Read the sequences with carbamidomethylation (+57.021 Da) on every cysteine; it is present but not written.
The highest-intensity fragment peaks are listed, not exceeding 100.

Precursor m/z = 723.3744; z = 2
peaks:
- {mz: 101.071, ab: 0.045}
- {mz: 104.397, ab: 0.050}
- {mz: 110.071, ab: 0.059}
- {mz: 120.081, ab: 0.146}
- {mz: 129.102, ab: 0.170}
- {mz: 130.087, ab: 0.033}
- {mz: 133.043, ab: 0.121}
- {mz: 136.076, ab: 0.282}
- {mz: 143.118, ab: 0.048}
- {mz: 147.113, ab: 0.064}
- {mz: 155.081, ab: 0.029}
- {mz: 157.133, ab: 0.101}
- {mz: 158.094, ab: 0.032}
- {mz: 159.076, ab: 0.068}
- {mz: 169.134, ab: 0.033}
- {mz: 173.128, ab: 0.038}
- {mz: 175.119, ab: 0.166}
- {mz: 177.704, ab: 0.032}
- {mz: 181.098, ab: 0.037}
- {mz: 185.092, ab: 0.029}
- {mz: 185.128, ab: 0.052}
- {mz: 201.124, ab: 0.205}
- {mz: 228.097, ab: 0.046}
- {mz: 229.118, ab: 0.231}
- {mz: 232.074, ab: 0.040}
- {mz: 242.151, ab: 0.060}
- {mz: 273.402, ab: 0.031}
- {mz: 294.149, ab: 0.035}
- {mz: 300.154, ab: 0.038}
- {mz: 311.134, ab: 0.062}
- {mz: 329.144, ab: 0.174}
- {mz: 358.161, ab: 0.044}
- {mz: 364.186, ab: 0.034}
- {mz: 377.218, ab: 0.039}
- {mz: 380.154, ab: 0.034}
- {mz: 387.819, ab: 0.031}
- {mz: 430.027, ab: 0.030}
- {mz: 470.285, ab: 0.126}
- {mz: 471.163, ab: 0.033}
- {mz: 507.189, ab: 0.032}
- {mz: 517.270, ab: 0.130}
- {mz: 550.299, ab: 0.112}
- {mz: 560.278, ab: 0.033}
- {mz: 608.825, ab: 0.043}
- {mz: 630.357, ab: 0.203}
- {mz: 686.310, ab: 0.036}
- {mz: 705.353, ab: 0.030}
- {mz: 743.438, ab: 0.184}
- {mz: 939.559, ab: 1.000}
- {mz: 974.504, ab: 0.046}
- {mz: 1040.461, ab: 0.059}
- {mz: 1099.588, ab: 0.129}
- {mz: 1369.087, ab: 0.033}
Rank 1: ASSTCPVILENVR, near certain
Modifications: only the fixed ones
Formula: C60H104N18O21S
Theoretical neutral mass: 1444.7344 Da
Cleavages seen: 7 of 12
Protein: Short/branched chain specific acyl-CoA dehydrogenase, mitochondrial (TRIADDRAFT_58518, B3S2X4)
Observed mass: 1444.734 Da
Residues whose order the peaks leave open: A1-S2, S3-T4, P6-V7, E10-V12
Ion assignments:
133.043	C(cam) immonium
158.094	y1-NH3
159.076	b2
175.119	y1
228.097	b3-H2O
329.144	b4-H2O
470.285	y8²⁺
507.189	b5
517.270	y4
550.299	y9²⁺
630.357	y5
743.438	y6
939.559	y8
1099.588	y9

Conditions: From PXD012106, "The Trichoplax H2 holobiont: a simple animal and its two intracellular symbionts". The biological material was derived from Trichoplax sp. H2. Sample conditions: material: whole animals. For digestion, trypsin was used. Peptides were fragmented with HCD and the spectra were recorded on Q Exactive.